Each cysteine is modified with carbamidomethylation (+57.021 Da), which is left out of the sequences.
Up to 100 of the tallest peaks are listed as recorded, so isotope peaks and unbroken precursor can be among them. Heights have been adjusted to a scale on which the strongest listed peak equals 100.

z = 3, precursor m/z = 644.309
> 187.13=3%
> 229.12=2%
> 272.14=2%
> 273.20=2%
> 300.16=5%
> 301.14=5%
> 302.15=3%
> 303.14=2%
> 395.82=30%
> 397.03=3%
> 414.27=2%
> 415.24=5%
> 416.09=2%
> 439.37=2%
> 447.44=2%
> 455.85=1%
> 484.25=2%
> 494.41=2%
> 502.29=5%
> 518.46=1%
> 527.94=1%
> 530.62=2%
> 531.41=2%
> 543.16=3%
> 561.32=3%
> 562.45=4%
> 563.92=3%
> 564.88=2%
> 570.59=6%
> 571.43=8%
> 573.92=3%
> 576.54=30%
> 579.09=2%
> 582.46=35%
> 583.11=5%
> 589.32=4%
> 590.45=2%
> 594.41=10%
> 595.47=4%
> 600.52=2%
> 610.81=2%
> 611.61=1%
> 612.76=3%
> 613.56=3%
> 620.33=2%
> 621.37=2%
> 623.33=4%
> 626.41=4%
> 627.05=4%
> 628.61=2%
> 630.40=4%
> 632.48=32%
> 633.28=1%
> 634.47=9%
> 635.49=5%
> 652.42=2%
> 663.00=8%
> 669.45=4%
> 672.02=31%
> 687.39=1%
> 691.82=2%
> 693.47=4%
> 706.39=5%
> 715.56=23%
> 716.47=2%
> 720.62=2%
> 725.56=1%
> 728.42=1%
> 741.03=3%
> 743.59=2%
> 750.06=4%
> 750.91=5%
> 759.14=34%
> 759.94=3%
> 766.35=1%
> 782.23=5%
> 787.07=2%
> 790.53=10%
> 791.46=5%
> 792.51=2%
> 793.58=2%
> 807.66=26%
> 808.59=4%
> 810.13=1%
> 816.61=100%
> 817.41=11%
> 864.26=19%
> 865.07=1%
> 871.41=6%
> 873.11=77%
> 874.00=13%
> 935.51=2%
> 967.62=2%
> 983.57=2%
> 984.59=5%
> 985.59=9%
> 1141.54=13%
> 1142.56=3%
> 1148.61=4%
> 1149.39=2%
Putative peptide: GEIDSSPSHSGSPVFTQAK
Posterior probability: 0.99
PTMs: none
Elemental formula: C82H127N23O31
Cleavages seen: 9 of 18
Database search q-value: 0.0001
Organism: Trypanosoma brucei
Measured neutral mass: 1929.905 Da
Stretches of unproven order: G1-E2, S8-S12, F15-K19
Annotated peaks:
| m/z | ion |
|---|---|
| 594.41 | y5 |
| 693.47 | y6 |
| 790.53 | y7 |
| 395.82 | y7^2 |
| 623.33 | y12^2 |
| 672.02 | y13^2 |
| 715.56 | y14^2 |
| 759.14 | y15^2 |
| 816.61 | y16^2 |
| 873.11 | y17^2 |
| 582.46 | y17^3 |
| 187.13 | b2 |
| 300.16 | b3 |
| 415.24 | b4 |
| 502.29 | b5 |
| 589.32 | b6 |
| 1141.54 | b12 |
| 807.66 | y16-18^2 |
| 864.26 | y17-18^2 |
| 576.54 | y17-18^3 or y5-18 |
| 590.45 | b6 isotope |
| 595.47 | y5 isotope |
| 791.46 | y7 isotope |
| 1142.56 | b12 isotope |

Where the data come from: Sample species: Trypanosoma brucei brucei TREU927. Affinity-purified small subunit assembly intermediate of the Trypanosoma brucei mitochondrial ribosome was analysed by LC-MS/MS to inventory mitoribosomal proteins and maturation factors. The inventory supported a cryo-EM structure. No comparison groups are designed. Recorded for this sample: strain: TREU927; material: affinity-purified mitoribosomal small subunit assembly intermediate. Proteins were cut into peptides with trypsin. Instrument | LTQ Orbitrap Elite. Fragment m/z values are accurate only to about 0.5.